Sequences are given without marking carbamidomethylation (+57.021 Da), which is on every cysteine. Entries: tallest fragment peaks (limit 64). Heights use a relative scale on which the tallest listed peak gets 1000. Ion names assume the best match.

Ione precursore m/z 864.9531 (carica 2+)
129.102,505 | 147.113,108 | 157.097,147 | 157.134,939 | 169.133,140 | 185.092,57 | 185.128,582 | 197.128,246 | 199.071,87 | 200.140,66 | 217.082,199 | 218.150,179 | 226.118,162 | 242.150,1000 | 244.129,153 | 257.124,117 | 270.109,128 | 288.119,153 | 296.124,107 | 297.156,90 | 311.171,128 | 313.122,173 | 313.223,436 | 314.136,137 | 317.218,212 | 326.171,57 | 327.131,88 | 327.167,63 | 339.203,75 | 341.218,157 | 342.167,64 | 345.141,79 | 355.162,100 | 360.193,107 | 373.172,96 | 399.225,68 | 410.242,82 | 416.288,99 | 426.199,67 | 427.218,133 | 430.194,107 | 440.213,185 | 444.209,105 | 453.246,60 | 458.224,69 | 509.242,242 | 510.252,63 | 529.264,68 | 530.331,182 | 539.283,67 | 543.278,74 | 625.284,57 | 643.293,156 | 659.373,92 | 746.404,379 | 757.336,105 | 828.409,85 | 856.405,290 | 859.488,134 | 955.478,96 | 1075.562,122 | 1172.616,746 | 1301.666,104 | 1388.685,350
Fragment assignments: 147.113 [y1 +K], 218.150 [y2 +A], 317.218 [y3 +V], 416.288 [y4 +V], 530.331 [y5 +N], 659.373 [y6 +E], 746.404 [y7 +S], 859.488 [y8 +I], 1075.562 [y10 +SE], 1172.616 [y11 +P], 1301.666 [y12 +E], 1388.685 [y13 +S], 185.128 [b2 +AI], 242.150 [b3 +G], 341.218 [b4 +V], 129.102 [y1-H2O], 200.140 [y2-H2O], 410.242 [b5-H2O], 539.283 [b6-H2O], 157.134 [a2], 313.223 [a4], 157.097 [internal GV], 185.092 [internal PS], 199.071 [internal SE-H2O], 217.082 [internal SE], 226.118 [internal GVS-H2O], 244.129 [internal GVS], 296.124 [internal SEP-H2O], 314.136 [internal SEP], 373.172 [internal GVSE], 427.218 [internal PSEI], 430.194 [internal SENV], 444.209 [internal ISEN], 643.293 [internal PSEISE]
Assignment: AIGVSEPSEISENVVAK (99%)
Modifications: none; Elemental formula: C74H125N19O28; Precursor mass error: -1.4 ppm; Matched intensity: 71%; From protein: Titin (TTN, Q8WZ42); Position in protein: 15292-15308; Protein's organism: Homo sapiens

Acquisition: The sample originates from Homo sapiens. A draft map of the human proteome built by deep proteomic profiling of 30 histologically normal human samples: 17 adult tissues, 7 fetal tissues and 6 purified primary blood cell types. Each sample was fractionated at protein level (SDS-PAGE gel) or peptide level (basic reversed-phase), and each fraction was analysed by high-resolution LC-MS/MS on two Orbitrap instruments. Experimental condition: clinical group: histologically normal; time: adult; material: heart; extract: basic reversed-phase peptide fractionation; method: basic reversed-phase fractionation, LTQ Orbitrap Elite; fraction: 01. How were the ions fragmented? By HCD.